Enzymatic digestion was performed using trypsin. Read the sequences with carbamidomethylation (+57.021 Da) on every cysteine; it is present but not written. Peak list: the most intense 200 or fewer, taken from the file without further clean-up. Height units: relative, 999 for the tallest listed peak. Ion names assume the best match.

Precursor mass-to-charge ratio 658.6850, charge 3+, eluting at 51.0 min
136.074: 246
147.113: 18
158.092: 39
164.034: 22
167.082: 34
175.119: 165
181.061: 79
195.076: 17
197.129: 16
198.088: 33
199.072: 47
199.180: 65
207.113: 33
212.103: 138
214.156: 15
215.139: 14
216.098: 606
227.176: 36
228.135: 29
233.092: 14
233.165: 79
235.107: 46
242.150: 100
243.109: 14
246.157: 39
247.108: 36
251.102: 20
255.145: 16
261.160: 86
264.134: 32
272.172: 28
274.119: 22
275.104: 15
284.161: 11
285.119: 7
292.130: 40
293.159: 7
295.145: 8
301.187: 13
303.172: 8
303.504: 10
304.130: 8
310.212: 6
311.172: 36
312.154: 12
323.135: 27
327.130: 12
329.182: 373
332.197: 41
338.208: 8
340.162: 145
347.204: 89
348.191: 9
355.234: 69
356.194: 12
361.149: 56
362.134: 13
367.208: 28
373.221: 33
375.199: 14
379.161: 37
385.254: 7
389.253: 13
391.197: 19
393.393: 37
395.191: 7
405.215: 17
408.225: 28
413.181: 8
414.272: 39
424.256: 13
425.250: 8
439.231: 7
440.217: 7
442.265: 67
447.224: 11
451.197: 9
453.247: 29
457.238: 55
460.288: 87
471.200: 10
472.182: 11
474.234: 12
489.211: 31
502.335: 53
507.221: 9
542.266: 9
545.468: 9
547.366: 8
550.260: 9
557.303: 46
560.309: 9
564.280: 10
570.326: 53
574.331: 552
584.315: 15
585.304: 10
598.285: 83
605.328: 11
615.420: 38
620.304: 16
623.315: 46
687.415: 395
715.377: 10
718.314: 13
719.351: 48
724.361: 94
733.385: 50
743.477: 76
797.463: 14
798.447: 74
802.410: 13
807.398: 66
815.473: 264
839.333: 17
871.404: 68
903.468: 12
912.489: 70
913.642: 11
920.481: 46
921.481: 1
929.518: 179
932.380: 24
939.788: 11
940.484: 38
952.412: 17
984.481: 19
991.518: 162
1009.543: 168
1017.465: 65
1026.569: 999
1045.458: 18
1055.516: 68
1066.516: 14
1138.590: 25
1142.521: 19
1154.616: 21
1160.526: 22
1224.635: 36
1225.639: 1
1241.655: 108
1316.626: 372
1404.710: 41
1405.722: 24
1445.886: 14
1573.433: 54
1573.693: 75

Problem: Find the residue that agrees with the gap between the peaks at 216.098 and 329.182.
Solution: Measured gap 113.084 versus residue mass 113.084: a match to leucine or isoleucine (L/I).

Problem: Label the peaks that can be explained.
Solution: 1026.569 is y_9; 216.098 is b_2; 574.331 is y_5; 687.415 is y_6; 329.182 is b_3; 815.473 is y_7; 136.074 is Imm-Y; 929.518 is y_8; 1009.543 is y_9-NH3; 175.119 is y_1; 340.162 is int. QPN; 212.103 is int. PN; 1241.655 is y_11; 242.150 is int. QL; 347.204 is y_3; 460.288 is y_4; 798.447 is y_7-NH3; 912.489 is y_8-NH3; 355.234 is int. QLI; 442.265 is b_4; 199.180 is int. LI-CO; 361.149 is int. QYS-H2O; 570.326 is b_5; 733.385 is b_6; 199.072 is b_2-NH3; 557.303 is y_5-NH3; 292.130 is int. QY; 158.092 is y_1-NH3; 414.272 is a_4; 246.157 is y_2; 379.161 is int. QYS; 227.176 is int. LI; 1224.635 is y_11-NH3; 311.172 is b_3-H2O; 198.088 is b_2-H2O; 264.134 is int. QY-CO; 453.247 is int. PNQI; 228.135 is int. IN; 251.102 is int. YS; 405.215 is int. IQY; 197.129 is int. LT-H2O; 214.156 is int. QL-CO; 233.092 is int. YS-H2O; 243.109 is int. NQ; 215.139 is int. LT; 797.463 is y_7-H2O; 301.187 is a_3; 802.410 is b_7-H2O; 424.256 is b_4-H2O; 312.154 is b_3-NH3; 356.194 is int. NQI; 715.377 is b_6-H2O; 507.221 is int. QYSQ; 1225.639 is y_11-NH3 13C

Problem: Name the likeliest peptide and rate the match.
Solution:
#1 SQLIQYSQPNQINLTAR: confident

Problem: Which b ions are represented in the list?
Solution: b2, b3, b4, b5 and b6.

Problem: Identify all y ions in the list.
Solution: y1, y2, y3, y4, y5, y6, y7, y8, y9 and y11.